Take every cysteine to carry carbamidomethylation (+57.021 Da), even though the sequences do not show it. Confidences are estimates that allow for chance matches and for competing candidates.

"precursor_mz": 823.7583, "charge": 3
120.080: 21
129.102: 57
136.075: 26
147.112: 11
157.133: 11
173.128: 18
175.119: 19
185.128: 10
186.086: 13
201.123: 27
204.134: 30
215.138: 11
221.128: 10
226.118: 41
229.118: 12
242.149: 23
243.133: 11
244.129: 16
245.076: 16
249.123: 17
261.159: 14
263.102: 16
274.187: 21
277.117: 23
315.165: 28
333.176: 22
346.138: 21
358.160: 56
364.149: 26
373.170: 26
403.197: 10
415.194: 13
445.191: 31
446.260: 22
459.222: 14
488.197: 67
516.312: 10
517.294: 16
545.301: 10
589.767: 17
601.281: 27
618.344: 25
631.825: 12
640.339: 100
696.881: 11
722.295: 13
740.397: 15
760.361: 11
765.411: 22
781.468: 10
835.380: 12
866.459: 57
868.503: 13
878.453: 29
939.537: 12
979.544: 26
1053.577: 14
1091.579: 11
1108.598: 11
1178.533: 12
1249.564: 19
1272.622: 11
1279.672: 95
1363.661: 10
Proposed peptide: [+43.0058]-SLEDLIFESLPENASHKLEVR, high, 99%
Theoretical neutral mass: 2468.2547 Da | Precursor error: -0.7 ppm | Share of listed intensity explained: 46% | From protein: Arginyl-tRNA--protein transferase 1 (ATE1, O95260) | Residues: 253-273 | Organism: Homo sapiens | Precursor neutral mass: 2468.253 Da
Peak identities:
640.339 y_11^2
1279.672 y_11
488.197 b_4
358.160 LED internal
226.118 b_2-18
878.453 y_15^2
601.281 b_5
364.149 FES internal
373.170 b_3
120.080 imm. F
274.187 y_2
346.138 FES-18 internal
175.119 y_1
244.129 b_2
740.397 y_13^2
1053.577 y_9
868.503 y_7
631.825 y_11-17^2
939.537 y_8
696.881 y_12^2
516.312 y_4
781.468 y_6

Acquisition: The analysed material came from Homo sapiens. The digest was prepared with trypsin. The experiment used HCD for fragmentation.